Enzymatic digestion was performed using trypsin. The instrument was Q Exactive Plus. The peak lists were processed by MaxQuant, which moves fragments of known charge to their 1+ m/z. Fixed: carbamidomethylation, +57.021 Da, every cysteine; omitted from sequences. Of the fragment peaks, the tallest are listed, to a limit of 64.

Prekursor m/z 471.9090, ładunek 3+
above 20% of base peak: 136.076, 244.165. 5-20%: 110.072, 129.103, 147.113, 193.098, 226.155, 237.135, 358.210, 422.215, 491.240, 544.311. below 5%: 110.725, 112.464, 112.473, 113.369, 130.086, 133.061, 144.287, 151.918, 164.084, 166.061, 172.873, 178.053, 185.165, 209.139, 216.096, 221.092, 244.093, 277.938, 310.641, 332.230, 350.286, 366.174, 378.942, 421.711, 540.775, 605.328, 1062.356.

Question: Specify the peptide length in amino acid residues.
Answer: 13 residues long.

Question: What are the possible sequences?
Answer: GYIVHNDAPDKGK
Confidence in the match: 0.99
Lower-ranked matches: n/a

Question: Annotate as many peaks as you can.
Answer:
y1: 147.113
y3: 332.230
y5: 544.311
y9^2+: 491.240
y10^2+: 540.775
b2: 221.092
y1-18: 129.103
y1-17: 130.086
a2: 193.098
imm(H): 110.072
imm(Y): 136.076

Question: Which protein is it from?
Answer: Glycoside hydrolase 43 family protein (BKM63_21540, A0A1J7CK18), residues 187 to 199 (not unique: other genes encoding it, 1).

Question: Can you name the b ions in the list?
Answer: b2.

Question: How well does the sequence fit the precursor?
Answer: m/z calculated: 471.9089. Resulting error: +0.2 ppm.